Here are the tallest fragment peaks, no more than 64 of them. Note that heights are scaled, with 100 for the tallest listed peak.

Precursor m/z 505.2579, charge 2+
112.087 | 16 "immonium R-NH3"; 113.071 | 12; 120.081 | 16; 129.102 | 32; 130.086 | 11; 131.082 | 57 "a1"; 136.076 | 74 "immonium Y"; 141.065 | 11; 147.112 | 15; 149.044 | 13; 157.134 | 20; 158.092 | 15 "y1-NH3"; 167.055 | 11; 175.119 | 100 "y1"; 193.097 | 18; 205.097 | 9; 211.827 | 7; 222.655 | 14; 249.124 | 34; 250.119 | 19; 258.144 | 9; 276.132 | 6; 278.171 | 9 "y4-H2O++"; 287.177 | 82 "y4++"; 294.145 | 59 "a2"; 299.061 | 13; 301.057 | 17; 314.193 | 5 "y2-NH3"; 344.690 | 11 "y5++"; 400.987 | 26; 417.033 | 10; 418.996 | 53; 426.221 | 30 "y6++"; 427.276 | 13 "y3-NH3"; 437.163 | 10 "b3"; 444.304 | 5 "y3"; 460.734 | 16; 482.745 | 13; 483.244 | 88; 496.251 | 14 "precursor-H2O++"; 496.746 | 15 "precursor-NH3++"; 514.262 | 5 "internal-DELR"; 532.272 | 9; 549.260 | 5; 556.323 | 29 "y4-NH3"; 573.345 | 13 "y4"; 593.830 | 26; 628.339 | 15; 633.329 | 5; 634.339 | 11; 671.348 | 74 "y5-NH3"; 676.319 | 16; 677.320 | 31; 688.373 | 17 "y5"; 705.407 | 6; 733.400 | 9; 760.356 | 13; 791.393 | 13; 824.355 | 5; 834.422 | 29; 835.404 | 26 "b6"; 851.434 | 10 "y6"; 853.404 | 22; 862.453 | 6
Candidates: {"[Carbamidomethyl]-TYDELRR": "85%"}
Modifications: carbamidomethylation on the N-terminus
Formula: C42H68N14O15
Share of listed intensity explained: 49%
Backbone bonds with an ion: 5 of 6

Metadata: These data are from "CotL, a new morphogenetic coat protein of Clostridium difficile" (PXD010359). Sample: Clostridioides difficile 630. Sample conditions: strain: 630; material: spores; extract: total spore proteins, urea 8 M. Enzyme: trypsin. Recorded with HCD fragmentation (instrument: Q Exactive HF).